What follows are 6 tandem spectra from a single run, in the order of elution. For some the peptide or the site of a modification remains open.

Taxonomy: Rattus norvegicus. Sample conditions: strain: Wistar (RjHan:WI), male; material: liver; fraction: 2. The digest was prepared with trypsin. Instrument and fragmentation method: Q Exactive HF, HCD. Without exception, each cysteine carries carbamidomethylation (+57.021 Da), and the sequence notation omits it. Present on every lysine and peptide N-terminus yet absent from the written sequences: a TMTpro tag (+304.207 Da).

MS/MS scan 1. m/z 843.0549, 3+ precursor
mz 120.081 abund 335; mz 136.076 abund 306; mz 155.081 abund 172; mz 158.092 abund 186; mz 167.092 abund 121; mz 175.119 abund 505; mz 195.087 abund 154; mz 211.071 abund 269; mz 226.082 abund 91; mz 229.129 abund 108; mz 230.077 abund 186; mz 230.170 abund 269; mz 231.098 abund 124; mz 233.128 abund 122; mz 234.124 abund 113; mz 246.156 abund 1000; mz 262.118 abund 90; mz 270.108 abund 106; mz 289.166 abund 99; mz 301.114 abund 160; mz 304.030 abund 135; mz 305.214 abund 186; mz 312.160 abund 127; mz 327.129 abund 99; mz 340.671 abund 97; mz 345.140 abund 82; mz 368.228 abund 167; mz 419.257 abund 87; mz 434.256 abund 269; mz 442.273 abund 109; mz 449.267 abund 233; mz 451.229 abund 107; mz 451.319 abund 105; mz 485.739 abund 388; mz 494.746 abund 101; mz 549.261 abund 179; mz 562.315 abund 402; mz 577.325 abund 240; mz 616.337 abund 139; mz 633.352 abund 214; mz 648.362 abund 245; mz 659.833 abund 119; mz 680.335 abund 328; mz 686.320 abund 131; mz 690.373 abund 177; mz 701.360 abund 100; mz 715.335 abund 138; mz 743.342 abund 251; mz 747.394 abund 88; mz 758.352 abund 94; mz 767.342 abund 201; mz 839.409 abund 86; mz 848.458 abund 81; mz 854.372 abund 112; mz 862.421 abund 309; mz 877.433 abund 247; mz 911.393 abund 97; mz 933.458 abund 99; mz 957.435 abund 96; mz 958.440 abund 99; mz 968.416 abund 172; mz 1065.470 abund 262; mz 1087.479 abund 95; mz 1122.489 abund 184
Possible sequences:
1. GSGAAGDYIYSSCFTCTFSLG via the M+2 peak (confidence 0.50)
2. NCTTSMCTAEQFRCRSGR via the M+1 peak (confidence 0.10)
Observed mass: 2526.143 Da (M+2 peak)
Fragment annotation for the leading candidate: {"Imm-F": 120.081, "Imm-Y": 136.076, "tag ion": 305.214, "b2": 449.267, "b4": 577.325, "b5": 648.362, "y7-H2O": 767.342}

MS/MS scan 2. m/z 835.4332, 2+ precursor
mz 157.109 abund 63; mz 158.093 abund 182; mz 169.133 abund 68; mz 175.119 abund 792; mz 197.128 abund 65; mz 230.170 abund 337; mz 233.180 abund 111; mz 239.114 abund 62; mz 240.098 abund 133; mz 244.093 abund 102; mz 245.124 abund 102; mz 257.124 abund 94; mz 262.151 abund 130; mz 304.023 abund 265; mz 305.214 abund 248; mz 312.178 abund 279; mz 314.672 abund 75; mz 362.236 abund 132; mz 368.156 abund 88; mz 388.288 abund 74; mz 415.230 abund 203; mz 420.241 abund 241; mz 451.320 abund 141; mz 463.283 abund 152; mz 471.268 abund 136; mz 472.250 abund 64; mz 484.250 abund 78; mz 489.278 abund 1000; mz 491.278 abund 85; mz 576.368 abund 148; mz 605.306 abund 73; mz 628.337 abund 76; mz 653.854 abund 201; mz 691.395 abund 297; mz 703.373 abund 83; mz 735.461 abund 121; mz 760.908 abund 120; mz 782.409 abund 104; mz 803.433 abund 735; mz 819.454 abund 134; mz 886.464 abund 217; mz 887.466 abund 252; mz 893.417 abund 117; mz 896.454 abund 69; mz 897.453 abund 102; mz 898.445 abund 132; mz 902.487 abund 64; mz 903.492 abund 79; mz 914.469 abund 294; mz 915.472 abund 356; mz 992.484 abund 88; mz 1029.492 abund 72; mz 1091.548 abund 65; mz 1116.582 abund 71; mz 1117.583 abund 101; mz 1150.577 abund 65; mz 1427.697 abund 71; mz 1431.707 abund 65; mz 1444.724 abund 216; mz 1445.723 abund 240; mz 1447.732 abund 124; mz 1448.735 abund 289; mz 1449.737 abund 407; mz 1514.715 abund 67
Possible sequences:
1. GTLDQM[+15.9949]VDQVSR via the M+1 peak (confidence 0.99)
Observed mass: 1668.852 Da (M+1 peak); Order taken from the database: V7-D8, Q9-V10
Fragment annotation: {"y1-H2O": 157.109, "y1-NH3": 158.093, "y1": 175.119, "y2-NH3": 245.124, "y2": 262.151, "tag ion": 305.214, "b1": 362.236, "b2": 463.283, "y4-H2O": 471.268, "y4-NH3": 472.250, "y4": 489.278, "b3": 576.368, "b4": 691.395, "y6": 703.373, "b5": 819.454, "b6-CH4SO": 902.487, "b6-CH4SO isotope": 903.492, "y8-CH4SO": 914.469, "y8-CH4SO isotope": 915.472, "y9-CH4SO": 1029.492, "b8-CH4SO": 1116.582, "b8-CH4SO isotope": 1117.583}

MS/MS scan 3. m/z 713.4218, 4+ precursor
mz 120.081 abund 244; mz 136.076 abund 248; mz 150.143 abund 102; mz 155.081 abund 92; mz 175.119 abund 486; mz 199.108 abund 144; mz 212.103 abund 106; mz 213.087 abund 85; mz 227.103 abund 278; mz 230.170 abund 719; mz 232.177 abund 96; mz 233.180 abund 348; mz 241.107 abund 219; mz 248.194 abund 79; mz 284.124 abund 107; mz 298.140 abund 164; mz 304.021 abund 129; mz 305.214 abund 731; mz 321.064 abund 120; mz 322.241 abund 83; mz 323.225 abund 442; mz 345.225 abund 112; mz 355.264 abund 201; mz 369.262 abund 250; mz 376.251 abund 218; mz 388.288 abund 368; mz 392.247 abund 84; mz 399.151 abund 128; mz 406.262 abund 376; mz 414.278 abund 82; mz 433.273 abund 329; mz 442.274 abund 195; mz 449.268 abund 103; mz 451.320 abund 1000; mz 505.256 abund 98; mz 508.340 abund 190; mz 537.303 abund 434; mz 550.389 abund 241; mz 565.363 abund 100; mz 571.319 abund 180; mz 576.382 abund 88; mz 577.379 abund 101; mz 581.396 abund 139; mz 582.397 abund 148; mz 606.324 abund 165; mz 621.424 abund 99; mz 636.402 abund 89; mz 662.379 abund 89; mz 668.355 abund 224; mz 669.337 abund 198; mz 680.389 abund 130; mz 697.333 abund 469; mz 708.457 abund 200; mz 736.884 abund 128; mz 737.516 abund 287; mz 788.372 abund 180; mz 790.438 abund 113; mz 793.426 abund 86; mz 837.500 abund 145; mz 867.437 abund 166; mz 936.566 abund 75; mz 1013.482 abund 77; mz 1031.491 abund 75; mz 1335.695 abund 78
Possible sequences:
1. KPLEDEKCVESAVK via the M+2 peak (confidence 0.99)
Observed mass: 2849.658 Da (M+2 peak); Order taken from the database: P2-C8
Fragment annotation: {"tag ion": 305.214, "b1++": 369.262, "y1": 451.320, "y2": 550.389, "y3": 621.424, "y4": 708.457, "b1": 737.516, "y5": 837.500, "y6": 936.566}

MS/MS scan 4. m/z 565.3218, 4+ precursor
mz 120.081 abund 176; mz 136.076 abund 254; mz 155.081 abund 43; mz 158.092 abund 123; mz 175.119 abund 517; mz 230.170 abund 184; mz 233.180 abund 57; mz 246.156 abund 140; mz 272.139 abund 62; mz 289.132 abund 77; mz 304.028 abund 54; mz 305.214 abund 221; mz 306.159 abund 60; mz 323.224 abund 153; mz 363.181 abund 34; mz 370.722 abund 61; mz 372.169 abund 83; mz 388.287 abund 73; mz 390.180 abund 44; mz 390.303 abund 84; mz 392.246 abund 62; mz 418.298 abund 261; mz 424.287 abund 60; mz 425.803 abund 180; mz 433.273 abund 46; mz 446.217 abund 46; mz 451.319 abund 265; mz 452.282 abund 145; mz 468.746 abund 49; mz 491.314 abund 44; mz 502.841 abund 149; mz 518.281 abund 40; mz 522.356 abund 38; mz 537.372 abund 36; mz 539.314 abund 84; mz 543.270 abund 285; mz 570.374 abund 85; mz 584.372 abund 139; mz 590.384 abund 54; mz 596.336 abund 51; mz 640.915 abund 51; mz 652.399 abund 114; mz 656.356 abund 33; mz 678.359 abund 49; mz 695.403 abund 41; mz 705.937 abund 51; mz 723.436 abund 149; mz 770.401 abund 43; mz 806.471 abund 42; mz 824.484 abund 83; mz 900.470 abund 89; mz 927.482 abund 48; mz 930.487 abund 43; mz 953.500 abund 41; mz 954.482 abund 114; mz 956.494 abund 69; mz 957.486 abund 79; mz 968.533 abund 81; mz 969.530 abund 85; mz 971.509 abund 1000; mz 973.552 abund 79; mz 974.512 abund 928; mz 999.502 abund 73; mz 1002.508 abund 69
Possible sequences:
1. LKPGYLEQLPGM[+15.9949]MR via the M+1 peak (confidence 0.90)
2. LKPGYLEQLP[+15.9949]GMMR via the M+1 peak (confidence 0.05)
Observed mass: 2257.258 Da (M+1 peak); Order taken from the database: P3-G4, E7-M12
Fragment annotation for the leading candidate: {"Imm-Y": 136.076, "y1-NH3": 158.092, "y1": 175.119, "y2-NH3": 289.132, "tag ion": 305.214, "y2": 306.159, "a1": 390.303, "b1": 418.298, "b2++": 425.803, "y4-CH4SO": 446.217, "b4++": 502.841, "y5-CH4SO": 543.270, "b5++": 584.372, "b6++": 640.915, "y6-CH4SO": 656.356}

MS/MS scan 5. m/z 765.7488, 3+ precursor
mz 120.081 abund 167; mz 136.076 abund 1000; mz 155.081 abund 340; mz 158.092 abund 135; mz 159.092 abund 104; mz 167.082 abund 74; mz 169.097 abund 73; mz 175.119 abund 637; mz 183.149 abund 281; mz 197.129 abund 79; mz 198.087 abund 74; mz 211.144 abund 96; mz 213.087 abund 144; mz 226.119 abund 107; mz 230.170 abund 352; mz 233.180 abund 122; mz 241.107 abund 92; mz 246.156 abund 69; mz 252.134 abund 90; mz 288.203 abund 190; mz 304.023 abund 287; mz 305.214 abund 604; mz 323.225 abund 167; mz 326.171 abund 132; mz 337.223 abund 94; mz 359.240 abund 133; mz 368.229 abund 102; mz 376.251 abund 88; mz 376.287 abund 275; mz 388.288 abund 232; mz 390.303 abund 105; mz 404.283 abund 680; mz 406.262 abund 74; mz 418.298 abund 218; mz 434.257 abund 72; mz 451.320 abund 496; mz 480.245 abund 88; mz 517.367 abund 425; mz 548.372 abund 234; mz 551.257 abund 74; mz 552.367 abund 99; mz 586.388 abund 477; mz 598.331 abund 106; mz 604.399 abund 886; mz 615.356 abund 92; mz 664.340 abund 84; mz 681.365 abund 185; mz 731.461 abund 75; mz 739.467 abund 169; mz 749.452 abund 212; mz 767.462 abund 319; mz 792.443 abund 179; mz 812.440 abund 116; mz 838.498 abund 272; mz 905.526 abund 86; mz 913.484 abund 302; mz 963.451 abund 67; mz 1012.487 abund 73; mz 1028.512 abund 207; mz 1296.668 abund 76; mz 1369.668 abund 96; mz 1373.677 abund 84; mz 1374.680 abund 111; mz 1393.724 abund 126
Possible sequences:
1. VLSYAPGPLDTNM[+15.9949]QQLAR via the M+1 peak (confidence 0.90)
Observed mass: 2294.225 Da (M+1 peak); Order taken from the database: P6-M13
Fragment annotation: {"Imm-Y": 136.076, "int PG": 155.081, "y1-NH3": 158.092, "int AP": 169.097, "y1": 175.119, "int PL-CO": 183.149, "int PL": 211.144, "int APG": 226.119, "y2": 246.156, "int PGP": 252.134, "tag ion": 305.214, "int PLD": 326.171, "y3": 359.240, "a1": 376.287, "b1": 404.283, "y8-H2O++": 480.245, "b2": 517.367, "b3-H2O": 586.388, "y5-NH3": 598.331, "b3": 604.399, "y5": 615.356, "a4": 739.467, "b4-H2O": 749.452, "b4": 767.462, "y7-CH4SO": 812.440, "b5": 838.498, "y8-CH4SO": 913.484, "y9-CH4SO": 1028.512}

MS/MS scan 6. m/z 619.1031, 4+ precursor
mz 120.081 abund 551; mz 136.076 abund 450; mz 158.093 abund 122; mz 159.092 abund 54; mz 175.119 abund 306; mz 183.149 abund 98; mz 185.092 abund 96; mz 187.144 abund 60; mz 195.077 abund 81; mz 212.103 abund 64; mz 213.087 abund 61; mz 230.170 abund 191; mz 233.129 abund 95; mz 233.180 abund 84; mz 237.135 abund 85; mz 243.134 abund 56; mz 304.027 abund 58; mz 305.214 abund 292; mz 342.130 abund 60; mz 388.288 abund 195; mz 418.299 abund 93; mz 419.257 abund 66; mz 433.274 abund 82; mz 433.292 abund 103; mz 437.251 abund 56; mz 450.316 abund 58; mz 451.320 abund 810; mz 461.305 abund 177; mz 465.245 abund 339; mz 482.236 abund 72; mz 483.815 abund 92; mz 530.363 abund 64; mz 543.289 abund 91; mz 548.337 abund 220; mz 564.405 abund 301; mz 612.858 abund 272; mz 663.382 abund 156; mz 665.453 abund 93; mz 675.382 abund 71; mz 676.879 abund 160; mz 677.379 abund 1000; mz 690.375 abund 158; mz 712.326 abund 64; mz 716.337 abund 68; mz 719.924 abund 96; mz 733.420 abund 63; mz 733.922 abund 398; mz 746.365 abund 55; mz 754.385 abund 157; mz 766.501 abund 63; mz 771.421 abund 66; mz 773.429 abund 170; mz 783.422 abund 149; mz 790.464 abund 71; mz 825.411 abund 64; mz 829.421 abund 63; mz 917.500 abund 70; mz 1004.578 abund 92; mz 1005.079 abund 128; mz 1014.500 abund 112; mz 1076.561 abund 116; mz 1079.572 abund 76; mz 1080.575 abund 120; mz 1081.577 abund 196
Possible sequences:
1. CPLPRPWKLSFSYGR via the M+1 peak (confidence 0.80)
Observed mass: 2472.383 Da (M+1 peak)
Fragment annotation: {"Imm-F": 120.081, "Imm-Y": 136.076, "y1-NH3": 158.093, "Imm-W": 159.092, "y1": 175.119, "tag ion": 305.214, "a1": 437.251, "b1": 465.245, "y4": 482.236, "b3": 675.382, "y6": 716.337, "y7": 829.421, "y14++": 1004.578, "y14++ isotope": 1005.079}